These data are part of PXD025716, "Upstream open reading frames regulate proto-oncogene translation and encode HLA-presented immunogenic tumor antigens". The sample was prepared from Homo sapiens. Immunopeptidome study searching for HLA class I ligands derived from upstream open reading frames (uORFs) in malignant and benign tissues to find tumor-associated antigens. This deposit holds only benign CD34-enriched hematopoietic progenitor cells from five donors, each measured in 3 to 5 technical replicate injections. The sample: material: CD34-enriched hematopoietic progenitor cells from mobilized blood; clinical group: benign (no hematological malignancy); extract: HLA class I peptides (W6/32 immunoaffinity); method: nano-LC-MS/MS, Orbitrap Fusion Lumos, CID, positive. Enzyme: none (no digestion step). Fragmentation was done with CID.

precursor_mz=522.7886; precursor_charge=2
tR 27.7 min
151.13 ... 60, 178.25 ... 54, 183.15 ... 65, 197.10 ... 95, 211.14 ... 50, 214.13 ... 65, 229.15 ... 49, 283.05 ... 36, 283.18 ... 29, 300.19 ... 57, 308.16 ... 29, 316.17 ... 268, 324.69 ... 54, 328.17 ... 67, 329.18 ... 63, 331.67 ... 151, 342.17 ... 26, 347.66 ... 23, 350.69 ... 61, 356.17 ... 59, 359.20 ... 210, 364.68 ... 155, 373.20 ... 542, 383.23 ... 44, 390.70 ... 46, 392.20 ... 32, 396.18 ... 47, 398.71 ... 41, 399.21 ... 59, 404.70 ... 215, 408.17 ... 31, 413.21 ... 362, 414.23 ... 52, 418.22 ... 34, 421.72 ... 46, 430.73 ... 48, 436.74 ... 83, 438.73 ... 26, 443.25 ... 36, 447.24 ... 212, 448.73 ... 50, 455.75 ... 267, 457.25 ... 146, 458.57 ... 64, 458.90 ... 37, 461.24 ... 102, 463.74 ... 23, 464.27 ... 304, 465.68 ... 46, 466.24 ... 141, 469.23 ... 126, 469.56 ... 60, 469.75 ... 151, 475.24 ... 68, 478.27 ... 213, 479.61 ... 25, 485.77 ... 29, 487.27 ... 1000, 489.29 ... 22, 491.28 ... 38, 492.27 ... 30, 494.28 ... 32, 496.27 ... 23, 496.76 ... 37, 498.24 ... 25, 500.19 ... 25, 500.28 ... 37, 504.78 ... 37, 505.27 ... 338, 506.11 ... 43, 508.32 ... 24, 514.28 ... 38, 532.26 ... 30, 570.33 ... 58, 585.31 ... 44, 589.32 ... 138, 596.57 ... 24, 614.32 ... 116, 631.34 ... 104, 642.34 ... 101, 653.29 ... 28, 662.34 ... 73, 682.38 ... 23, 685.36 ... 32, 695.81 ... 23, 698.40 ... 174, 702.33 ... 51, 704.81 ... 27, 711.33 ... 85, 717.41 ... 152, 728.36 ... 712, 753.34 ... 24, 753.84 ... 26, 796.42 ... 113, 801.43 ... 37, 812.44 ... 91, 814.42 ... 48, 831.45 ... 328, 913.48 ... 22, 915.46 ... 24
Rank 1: GRNFRNPLA [very strong]
Modified residues: none
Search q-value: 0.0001
Source protein: Alpha-enolase (ENO1, P06733)
Protein's organism: Homo sapiens
Precursor neutral mass: 1043.563 Da
Order not shown by the fragments: none
Ion assignments: y3 (300.19), y4 (414.23), y5 (570.33), y6 (717.41), y7 (831.45), y8++ (494.28), b2 (214.13), b3 (328.17), b4 (475.24), b5 (631.34), b5++ (316.17), b6++ (373.20), b7++ (421.72), b8++ (478.27), y7-NH3 (814.42), y8-NH3++ (485.77), b2-NH3 (197.10), b5-NH3 (614.32), b6-NH3 (728.36), b6-NH3++ (364.68), b7-NH3++ (413.21), b8-NH3++ (469.75), p-NH3++ (514.28), int(PL-CO) (183.15), int(PL) (211.14), int(RNF) (418.22), int(NFRN) (532.26)